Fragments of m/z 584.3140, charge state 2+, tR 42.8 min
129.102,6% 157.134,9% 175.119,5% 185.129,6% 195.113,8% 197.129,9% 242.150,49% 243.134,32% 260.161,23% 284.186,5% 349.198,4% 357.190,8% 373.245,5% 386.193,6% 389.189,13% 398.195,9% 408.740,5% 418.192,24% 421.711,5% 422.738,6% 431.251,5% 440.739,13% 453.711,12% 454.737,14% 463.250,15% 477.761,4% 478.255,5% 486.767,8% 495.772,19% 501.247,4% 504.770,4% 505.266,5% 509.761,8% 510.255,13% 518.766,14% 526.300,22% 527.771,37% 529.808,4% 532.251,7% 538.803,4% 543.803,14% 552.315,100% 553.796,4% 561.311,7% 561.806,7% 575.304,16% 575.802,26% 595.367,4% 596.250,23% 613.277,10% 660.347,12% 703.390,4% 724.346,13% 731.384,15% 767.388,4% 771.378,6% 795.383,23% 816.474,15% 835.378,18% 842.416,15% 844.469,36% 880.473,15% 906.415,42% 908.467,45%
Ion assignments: 552.32: precursor-CH4SO 2+ | 242.15: y2-H2O | 908.47: b7 | 844.47: b7-CH4SO | 243.13: y2-NH3 | 575.80: precursor-NH3 2+ | 260.16: y2 | 596.25: b4 | 795.38: b6 | 575.30: precursor-H2O 2+ | 731.38: b6-CH4SO | 880.47: a7 | 518.77: b8 2+ | 454.74: b7 2+ | 510.26: b8-NH3 2+ | 724.35: b5 | 389.19: b6-H2O 2+ | 660.35: b5-CH4SO | 398.20: b6 2+ | 509.76: b8-H2O 2+ | 532.25: b4-CH4SO | 373.25: y3 | 767.39: a6
Proposed sequence: RM[+15.9949]YEKALQI
Est. probability: 0.99
Molecular formula: C51H86N14O15S
Mass error: +1.4 ppm
Backbone bonds with an ion: 5 of 8
Protein's organism: Homo sapiens
Stretches of unproven order: R1-E4

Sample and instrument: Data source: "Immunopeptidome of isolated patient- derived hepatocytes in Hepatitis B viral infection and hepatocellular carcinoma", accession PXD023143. Sampled organism(s): Homo sapiens. Sample conditions: extract: HLA-I bound peptides (immunoprecipitation). Note that the peptides were measured with no protease digestion. How were the spectra acquired? On Orbitrap Fusion Lumos, using HCD.